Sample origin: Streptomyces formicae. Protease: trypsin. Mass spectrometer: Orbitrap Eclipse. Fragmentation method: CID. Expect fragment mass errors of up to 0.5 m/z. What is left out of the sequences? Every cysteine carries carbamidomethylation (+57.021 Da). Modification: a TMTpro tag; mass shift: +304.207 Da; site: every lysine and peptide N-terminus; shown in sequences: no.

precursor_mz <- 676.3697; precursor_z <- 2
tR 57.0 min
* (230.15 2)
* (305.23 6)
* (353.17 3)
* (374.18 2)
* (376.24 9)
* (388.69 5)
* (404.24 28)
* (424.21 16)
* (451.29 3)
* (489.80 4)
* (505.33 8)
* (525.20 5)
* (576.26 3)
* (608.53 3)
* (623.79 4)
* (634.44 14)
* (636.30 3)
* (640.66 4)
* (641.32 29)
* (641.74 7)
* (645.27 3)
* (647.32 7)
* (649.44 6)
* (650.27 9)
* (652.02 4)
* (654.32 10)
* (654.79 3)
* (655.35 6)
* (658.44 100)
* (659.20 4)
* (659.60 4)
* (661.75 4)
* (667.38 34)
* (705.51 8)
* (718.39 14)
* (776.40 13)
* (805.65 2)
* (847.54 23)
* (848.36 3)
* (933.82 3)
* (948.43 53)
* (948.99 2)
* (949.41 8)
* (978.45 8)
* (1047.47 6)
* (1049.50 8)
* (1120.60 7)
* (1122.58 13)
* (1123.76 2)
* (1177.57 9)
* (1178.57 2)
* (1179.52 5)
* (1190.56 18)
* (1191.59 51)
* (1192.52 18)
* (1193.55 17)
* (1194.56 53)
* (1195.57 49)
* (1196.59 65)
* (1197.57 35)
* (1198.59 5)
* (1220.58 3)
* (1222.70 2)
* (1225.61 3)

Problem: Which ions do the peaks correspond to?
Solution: y4+ at 374.18 | y6+ at 576.26 | y7+ at 647.32 | y8+ at 718.39 | y9++ at 424.21 | y10+ at 948.43 | b1+ at 404.24 | b3+ at 634.44 | b4+ at 705.51 | b5+ at 776.40 | b7+ at 978.45 | b8+ at 1049.50 | b9+ at 1120.60 | b10+ at 1177.57 | a1+ at 376.24 | b6+ or y9+ at 847.54 | precursor-H2O++ at 667.38 | b10+ 13C at 1178.57

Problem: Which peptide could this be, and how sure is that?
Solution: VTEAAAMAAGR (confident)

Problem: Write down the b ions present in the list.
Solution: b1, b3, b4, b5, b7, b8, b9 and b10.

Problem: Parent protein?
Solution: Fructose-1,6-bisphosphatase (KY5_5173c, A0A291QEP9), residues 28 to 38 (shared; other genes: 1).

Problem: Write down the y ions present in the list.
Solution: y4, y6, y7, y8, y9 and y10.